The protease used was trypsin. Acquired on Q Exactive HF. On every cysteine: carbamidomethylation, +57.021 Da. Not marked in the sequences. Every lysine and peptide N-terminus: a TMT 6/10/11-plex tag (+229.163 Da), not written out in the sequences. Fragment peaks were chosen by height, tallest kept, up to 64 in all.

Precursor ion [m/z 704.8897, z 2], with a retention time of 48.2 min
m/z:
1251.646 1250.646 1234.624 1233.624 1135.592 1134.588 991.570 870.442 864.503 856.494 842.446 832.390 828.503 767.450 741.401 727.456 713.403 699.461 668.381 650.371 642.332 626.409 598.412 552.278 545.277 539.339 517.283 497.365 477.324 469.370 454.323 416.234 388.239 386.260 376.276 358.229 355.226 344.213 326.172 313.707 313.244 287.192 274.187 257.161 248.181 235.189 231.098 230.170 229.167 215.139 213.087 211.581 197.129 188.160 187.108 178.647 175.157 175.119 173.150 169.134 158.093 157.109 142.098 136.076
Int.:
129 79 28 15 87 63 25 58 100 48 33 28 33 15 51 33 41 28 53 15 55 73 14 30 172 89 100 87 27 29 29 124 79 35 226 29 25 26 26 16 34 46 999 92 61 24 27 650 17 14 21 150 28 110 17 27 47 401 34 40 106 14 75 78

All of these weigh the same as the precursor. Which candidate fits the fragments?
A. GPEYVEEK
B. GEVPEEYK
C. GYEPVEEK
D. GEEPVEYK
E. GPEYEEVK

Answer: D
Number of matched b and y ions: 2 for A, 7 for B, 2 for C, 11 for D and 2 for E.

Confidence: confident
Fragment matches:
mz,ion
376.28,y1+
539.34,y2+
668.38,y3+
767.45,y4+
864.50,y5+
287.19,b1+
416.23,b2+
545.28,b3+
642.33,b4+
741.40,b5+
870.44,b6+
650.37,y3-H2O+
388.24,a2+
517.28,a3+
713.40,a5+
842.45,a6+
326.17,int(EPV)
136.08,immonium Y
230.17,intact tag